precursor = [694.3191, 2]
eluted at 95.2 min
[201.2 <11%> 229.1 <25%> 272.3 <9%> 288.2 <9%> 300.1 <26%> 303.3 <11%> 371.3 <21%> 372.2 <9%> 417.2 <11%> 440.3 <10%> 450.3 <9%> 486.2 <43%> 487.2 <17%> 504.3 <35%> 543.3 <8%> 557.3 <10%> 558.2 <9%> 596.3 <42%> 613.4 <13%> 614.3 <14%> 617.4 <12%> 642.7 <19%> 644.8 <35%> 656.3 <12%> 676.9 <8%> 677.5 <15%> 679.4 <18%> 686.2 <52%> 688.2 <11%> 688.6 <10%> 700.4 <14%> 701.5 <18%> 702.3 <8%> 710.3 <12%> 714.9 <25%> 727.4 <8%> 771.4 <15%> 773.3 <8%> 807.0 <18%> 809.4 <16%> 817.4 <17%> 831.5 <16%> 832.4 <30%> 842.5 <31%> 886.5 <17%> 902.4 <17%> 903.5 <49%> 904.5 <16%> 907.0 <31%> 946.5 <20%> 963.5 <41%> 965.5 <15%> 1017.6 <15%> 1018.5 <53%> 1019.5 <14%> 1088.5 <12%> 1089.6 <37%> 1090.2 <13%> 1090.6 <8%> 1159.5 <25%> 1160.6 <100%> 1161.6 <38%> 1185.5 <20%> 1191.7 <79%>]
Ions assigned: [(303.3, "y3 +VGK"), (450.3, "y4 +F"), (613.4, "y5 +Y"), (700.4, "y6 +S"), (831.5, "y7 +M"), (902.4, "y8 +A"), (1017.6, "y9 +D"), (1088.5, "y10 +A"), (1159.5, "y11 +A"), (229.1, "b2 +PM"), (300.1, "b3 +A"), (371.3, "b4 +A"), (486.2, "b5 +D"), (557.3, "b6 +A"), (688.2, "b7 +M"), (596.3, "y5-NH3"), (201.2, "a2"), (686.2, "p-NH3(2+)"), (487.2, "b5 13C")]
Sequences that fit:
  PMAADAMSYFVGK, probability 99%
PTMs: none; Elemental formula: C62H94N14O18S2; Calculated monoisotopic mass: 1386.6312 Da; Error: -5.4 ppm; Explained intensity: 28%; Cleavages seen: 9 of 12; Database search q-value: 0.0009; Organism: Prymnesium parvum; Precursor neutral mass: 1386.624 Da

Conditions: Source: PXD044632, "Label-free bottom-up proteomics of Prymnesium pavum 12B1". Sample from Prymnesium parvum. Sample conditions: strain: 12B1; material: lyophilized cell pellet; extract: tryptic peptides (urea/SDS lysate). The digestion used trypsin. Recorded with CID fragmentation (instrument: Orbitrap Fusion). Low-resolution MS/MS; allow 0.5 m/z on fragment masses.